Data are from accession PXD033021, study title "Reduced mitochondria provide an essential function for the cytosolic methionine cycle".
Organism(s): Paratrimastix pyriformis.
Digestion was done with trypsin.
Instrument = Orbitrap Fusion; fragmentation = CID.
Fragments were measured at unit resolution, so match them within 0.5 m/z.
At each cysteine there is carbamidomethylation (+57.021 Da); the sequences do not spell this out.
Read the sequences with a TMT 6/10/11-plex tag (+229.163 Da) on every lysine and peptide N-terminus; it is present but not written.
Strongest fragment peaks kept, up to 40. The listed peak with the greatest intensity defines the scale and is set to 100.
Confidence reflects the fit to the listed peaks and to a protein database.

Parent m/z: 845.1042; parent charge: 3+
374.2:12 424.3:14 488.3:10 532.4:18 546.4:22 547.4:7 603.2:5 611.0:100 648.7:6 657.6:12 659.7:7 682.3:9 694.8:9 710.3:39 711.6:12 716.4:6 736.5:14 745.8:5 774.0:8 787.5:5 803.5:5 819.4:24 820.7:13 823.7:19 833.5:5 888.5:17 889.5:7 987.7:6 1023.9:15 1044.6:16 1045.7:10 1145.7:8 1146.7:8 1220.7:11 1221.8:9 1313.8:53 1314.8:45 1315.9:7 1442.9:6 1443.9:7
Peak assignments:
488.3,y4
716.4,y6
787.5,y7
888.5,y8
987.7,y9
1044.6,y10
1145.7,y11
1313.8,y13
657.6,y13²⁺
1442.9,y14
547.4,b3
710.3,b4
424.3,b5²⁺
546.4,b7²⁺
1220.7,b8
611.0,b8²⁺
694.8,b10²⁺
745.8,b11²⁺
774.0,b12²⁺
823.7,b13²⁺
1023.9,b17²⁺
736.5,b11-H2O²⁺
819.4,a5
682.3,y19³⁺ or a4
889.5,y8 13C
1045.7,y10 13C
1221.8,b8 13C
1314.8,y13 13C
Top hit: EMGYHPFEPATGVTALDSLLR
How sure: firm
Calculated mass: 2532.2886 Da
Precursor error: +0.9 ppm
Intensity explained: 83%
Bond coverage: 12 of 20
Protein's organism: Paratrimastix pyriformis
Residues whose order the peaks leave open: E1-G3, P6-F7, P9-A10, L16-D17, S18-R21